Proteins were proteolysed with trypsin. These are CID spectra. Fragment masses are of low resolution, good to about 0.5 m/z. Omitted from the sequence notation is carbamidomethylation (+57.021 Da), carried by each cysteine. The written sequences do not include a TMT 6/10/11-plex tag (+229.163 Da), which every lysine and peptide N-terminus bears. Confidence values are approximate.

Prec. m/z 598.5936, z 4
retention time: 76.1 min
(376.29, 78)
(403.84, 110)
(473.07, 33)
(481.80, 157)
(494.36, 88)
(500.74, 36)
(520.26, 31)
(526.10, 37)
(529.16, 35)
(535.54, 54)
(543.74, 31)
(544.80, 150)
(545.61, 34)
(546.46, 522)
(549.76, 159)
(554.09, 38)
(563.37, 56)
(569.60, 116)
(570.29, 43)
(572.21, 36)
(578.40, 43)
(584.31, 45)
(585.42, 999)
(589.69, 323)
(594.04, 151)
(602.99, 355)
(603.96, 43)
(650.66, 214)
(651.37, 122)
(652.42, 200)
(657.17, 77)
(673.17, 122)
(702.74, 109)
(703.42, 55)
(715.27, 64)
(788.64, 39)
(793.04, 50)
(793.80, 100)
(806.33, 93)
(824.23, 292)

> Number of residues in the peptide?
Residues: 17.

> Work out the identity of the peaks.
y(1) = 376.29, y(5) = 806.33, y(5)++ = 403.84, y(6)++ = 481.80, y(7)++ = 546.46, y(8)++ = 602.99, y(9)++ = 652.42, y(10)++ = 702.74, y(12)++ = 824.23, y(12)+++ = 549.76, b(8)++ = 544.80, b(10)++ = 650.66, b(12)++ = 793.80, b(9)-H2O++ = 585.42

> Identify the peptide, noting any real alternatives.
1. ESEVAELTVLERPSFVK	99%

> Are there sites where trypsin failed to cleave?
Zero.